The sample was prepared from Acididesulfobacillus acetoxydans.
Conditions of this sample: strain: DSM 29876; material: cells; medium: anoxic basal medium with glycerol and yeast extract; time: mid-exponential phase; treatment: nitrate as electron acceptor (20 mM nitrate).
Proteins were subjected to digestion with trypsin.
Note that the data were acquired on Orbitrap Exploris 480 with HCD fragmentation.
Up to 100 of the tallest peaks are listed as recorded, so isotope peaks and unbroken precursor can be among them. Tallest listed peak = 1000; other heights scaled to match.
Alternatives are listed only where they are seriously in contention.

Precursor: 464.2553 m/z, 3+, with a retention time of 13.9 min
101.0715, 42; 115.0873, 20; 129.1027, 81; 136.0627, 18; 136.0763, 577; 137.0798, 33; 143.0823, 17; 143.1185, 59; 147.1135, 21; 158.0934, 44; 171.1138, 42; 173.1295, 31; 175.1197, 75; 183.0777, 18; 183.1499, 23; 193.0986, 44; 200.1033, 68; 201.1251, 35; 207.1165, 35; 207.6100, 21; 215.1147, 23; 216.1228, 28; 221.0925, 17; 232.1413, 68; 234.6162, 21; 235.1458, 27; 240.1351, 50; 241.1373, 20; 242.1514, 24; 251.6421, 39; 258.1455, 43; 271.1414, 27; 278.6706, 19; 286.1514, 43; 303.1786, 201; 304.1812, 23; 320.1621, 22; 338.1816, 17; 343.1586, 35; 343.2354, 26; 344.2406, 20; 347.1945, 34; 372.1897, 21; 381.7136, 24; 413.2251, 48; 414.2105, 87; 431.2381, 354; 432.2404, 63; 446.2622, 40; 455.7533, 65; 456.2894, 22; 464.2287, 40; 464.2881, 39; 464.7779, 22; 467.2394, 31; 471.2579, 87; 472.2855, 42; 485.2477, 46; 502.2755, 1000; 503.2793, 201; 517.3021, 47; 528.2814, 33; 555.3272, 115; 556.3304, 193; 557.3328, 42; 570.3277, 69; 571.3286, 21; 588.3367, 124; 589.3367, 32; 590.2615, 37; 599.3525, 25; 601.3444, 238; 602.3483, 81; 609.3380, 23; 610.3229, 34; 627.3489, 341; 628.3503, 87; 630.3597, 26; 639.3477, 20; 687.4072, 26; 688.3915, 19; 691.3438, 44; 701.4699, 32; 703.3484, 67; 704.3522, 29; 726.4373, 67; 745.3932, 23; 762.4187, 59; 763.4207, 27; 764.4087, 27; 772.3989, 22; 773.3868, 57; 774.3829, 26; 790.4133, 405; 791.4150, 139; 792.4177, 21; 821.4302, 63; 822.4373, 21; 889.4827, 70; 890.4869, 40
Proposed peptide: KNEVVGYVAQAGR (confidence 99%)
Modified residues: none; Formula: C60H99N19O19; Explained intensity: 73%; Cleavages seen: 10 of 12; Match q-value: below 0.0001; Precursor neutral mass: 1389.744 Da; Order not fixed by the main ion series: K1-E3
Peaks accounted for:
502.2755 → y(5)
136.0763 → imm Y
790.4133 → b(7)
431.2381 → y(4)
627.3489 → b(6)
601.3444 → y(6)
303.1786 → y(3)
503.2793 → y(5) iso1
791.4150 → b(7) iso1
628.3503 → b(6) iso1
471.2579 → b(4)
414.2105 → y(4)-17
602.3483 → y(6) iso1
175.1197 → y(1)
889.4827 → b(8)
570.3277 → b(5)
232.1413 → y(2)
200.1033 → internal-AQ
821.4302 → y(8)
432.2404 → y(4) iso1
143.1185 → internal-VA-28
762.4187 → a(7)
773.3868 → b(7)-17
413.2251 → y(4)-18
485.2477 → y(5)-17
193.0986 → internal-GY-28
158.0934 → y(1)-17
286.1514 → y(3)-17
101.0715 → imm Q
171.1138 → internal-VA
890.4869 → b(8) iso1
251.6421 → y(5)^2
610.3229 → b(6)-17
137.0798 → imm Y iso1
216.1228 → y(4)^2
763.4207 → a(7) iso1
764.4087 → y(7)
271.1414 → internal-AQA
599.3525 → a(6)
609.3380 → b(6)-18
304.1812 → y(3) iso1
215.1147 → y(2)-17
772.3989 → b(7)-18
320.1621 → internal-VGY
207.6100 → y(4)-17^2
822.4373 → y(8) iso1
571.3286 → b(5) iso1
372.1897 → b(3)
792.4177 → b(7) iso2
221.0925 → internal-GY
Looks chimeric with: M(ox)NKAELVAAVAEK/3 at m/z 463.92, with y(1) 147.1135, y(3) 347.1945, y(4) 446.2622, y(5) 517.3021, y(6) 588.3367, b(5) 590.2615, y(7) 687.4072, b(6) 703.3484